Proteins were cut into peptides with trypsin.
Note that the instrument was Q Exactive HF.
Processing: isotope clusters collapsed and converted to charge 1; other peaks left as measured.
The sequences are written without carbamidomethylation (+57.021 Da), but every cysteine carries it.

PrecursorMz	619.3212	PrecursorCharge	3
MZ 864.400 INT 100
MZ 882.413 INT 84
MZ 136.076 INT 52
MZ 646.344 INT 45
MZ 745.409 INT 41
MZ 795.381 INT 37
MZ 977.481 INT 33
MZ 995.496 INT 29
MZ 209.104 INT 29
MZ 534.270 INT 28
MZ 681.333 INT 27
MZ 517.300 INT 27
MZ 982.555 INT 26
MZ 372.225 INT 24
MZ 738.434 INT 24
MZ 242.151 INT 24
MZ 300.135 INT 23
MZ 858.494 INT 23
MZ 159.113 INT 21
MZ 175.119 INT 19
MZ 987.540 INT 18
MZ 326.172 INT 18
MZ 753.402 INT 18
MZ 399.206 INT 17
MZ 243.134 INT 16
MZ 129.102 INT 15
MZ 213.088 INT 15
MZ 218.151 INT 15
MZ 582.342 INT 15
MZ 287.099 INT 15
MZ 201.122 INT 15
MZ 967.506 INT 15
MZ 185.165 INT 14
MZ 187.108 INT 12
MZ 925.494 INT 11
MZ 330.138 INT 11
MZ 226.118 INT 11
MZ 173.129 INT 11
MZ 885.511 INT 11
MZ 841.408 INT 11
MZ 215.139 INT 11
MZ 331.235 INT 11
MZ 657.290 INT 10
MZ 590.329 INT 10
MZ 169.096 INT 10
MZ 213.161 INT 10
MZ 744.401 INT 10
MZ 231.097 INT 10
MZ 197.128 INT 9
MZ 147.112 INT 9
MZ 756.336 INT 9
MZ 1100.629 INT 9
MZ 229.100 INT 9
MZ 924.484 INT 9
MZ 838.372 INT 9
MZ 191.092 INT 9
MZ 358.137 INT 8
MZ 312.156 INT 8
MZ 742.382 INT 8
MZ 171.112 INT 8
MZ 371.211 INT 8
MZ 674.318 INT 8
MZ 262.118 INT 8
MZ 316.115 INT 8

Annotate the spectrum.
147.112 → y1
218.151 → y2
331.235 → y3
517.300 → y5
646.344 → y6
745.409 → y7
858.494 → y8
987.540 → y9
1100.629 → y10
287.099 → b3
358.137 → b4
756.336 → b8
129.102 → y1-H2O
201.122 → y2-NH3
316.115 → EGE internal
399.206 → PMAV internal

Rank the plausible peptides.
GDNAPMAVIELVEGEIAK 0.99

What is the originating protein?
Large ribosomal subunit protein bL17 (rplQ, A0ABY3Z470), residues 105 to 122.

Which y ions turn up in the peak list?
y1, y2, y3, y5, y6, y7, y8, y9 and y10.

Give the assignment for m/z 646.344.
It is y6 at m/z 646.344: the last 6 residues (EGEIAK), charge 1+.

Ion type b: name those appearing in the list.
b3, b4 and b8.